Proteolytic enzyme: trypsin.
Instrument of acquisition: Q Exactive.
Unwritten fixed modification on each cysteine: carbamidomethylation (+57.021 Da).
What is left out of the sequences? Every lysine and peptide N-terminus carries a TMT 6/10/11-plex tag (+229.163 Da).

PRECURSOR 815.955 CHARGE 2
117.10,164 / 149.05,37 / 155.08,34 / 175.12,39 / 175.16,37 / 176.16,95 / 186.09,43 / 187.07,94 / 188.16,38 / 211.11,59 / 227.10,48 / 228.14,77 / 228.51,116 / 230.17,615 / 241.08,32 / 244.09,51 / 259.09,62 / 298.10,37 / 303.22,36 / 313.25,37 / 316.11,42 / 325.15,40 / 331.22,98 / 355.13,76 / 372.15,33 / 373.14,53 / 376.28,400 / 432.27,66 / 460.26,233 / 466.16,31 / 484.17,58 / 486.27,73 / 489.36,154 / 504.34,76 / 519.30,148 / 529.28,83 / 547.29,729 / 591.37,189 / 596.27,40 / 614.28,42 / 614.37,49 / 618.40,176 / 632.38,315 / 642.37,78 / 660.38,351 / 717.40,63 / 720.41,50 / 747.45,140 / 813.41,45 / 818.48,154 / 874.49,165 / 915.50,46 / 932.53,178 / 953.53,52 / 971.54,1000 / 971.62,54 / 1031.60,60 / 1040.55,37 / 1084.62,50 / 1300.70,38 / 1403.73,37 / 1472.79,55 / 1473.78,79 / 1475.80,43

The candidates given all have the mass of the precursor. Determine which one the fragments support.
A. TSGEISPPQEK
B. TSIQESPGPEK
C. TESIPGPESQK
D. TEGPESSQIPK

It's C: TESIPGPESQK. The b and y ions that match come to 4 for A, 3 for B, 14 for C and 4 for D.

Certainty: 0.99
Explained peaks: y1 at 376.28; y2 at 504.34; y3 at 591.37; y4 at 720.41; y6 at 874.49; y7 at 971.54; y7 2+ at 486.27; y8 at 1084.62; y10 at 1300.70; b1 at 331.22; b2 at 460.26; b3 at 547.29; b4 at 660.38; b8 at 1040.55; y7-H2O at 953.53; b3-H2O at 529.28; b4-H2O at 642.37; a1 at 303.22; a2 at 432.27; a3 at 519.30; a4 at 632.38; int PG at 155.08; int PE at 227.10; int PGPESQ at 596.27; intact tag at 230.17